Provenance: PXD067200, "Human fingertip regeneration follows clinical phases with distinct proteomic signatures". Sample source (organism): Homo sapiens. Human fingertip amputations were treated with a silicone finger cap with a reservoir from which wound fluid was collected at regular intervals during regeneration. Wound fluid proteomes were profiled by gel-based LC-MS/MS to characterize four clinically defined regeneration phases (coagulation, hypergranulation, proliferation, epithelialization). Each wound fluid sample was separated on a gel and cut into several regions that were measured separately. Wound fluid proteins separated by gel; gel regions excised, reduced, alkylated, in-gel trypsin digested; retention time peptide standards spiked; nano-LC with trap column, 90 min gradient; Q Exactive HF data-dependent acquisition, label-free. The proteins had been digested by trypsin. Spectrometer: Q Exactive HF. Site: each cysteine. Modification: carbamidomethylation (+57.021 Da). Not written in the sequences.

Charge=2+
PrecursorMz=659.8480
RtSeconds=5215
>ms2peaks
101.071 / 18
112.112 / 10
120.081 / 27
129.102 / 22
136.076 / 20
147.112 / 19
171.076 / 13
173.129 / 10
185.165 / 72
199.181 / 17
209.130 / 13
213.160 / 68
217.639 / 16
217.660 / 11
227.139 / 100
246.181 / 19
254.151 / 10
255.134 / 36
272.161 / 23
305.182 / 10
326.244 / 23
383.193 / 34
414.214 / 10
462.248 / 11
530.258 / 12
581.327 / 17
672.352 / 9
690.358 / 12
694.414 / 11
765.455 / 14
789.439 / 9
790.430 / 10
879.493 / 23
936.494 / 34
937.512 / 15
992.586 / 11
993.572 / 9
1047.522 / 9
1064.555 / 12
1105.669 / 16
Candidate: [+26.0157]-DLQFVEVTDVK - 85%
Bond coverage: 7 of 10
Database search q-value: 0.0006
Protein: Fibronectin (FN1, P02751)
Protein's organism: Homo sapiens
Order not fixed by the main ion series: D1-L2, E6-V7, T8-D9
Peak identities: y1+ at 147.112 | y2+ at 246.181 | y4+ at 462.248 | y6+ at 690.358 | y7+ at 789.439 | y8+ at 936.494 | y9+ at 1064.555 | b2+ at 255.134 | b3+ at 383.193 | b4+ at 530.258 | y1-H2O+ at 129.102 | y5-H2O++ at 272.161 | y6-H2O+ at 672.352 | y9-NH3+ at 1047.522 | a2+ at 227.139 | immonium Q at 101.071 | immonium F at 120.081